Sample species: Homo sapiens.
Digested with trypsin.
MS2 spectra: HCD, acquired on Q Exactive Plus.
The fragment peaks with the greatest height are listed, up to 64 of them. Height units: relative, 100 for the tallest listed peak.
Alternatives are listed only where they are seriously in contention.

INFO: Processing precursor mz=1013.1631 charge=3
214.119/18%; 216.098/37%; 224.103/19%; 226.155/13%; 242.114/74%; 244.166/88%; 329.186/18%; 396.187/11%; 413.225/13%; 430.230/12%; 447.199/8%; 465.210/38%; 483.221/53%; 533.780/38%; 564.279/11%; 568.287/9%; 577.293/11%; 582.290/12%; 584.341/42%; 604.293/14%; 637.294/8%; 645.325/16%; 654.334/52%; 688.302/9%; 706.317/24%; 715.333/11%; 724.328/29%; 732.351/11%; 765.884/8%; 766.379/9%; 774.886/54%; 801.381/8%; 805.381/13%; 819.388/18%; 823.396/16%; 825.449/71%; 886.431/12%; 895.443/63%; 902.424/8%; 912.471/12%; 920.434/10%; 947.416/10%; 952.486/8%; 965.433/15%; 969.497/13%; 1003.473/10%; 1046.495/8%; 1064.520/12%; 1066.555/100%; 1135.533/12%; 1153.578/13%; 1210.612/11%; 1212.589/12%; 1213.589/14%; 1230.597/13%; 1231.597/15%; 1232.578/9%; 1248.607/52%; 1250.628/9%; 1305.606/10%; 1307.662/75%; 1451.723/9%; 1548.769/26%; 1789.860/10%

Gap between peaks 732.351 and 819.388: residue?
Here the gap is 87.037, a match for serine (S) with its residue mass of 87.032.

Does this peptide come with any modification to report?
No, none.

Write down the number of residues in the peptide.
Length: 33 residues.

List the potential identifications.
1. TNLTSQSSTTNLPGSPGSPGSPGSPGSPGSVPK (99%)

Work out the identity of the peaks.
ion	m/z
y_2	244.166
y_6	584.341
y_9	825.449
y_9 2+	413.225
y_10	912.471
y_11	969.497
y_12	1066.555
y_12 2+	533.780
y_13	1153.578
y_13 2+	577.293
y_14	1210.612
y_15	1307.662
y_15 2+	654.334
y_17	1451.723
y_18	1548.769
y_18 2+	774.886
y_21	1789.860
y_21 2+	895.443
b_2	216.098
b_3	329.186
b_4	430.230
b_6	645.325
b_7	732.351
b_8	819.388
b_9	920.434
b_11	1135.533
b_12	1248.607
y_2-H2O	226.155
y_11-NH3	952.486
y_13-H2O 2+	568.287
y_18-H2O 2+	765.884
y_18-NH3 2+	766.379
y_21-H2O 2+	886.431
b_7-NH3	715.333
b_8-H2O	801.381
b_9-H2O	902.424
b_10-H2O	1003.473
b_12-H2O	1230.597
b_12-NH3	1231.597
int(PGS-H2O)	224.103
int(PGS)	242.114
int(PGSPG)	396.187
int(PGSPGS)	483.221

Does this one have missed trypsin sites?
Missed cleavages: none.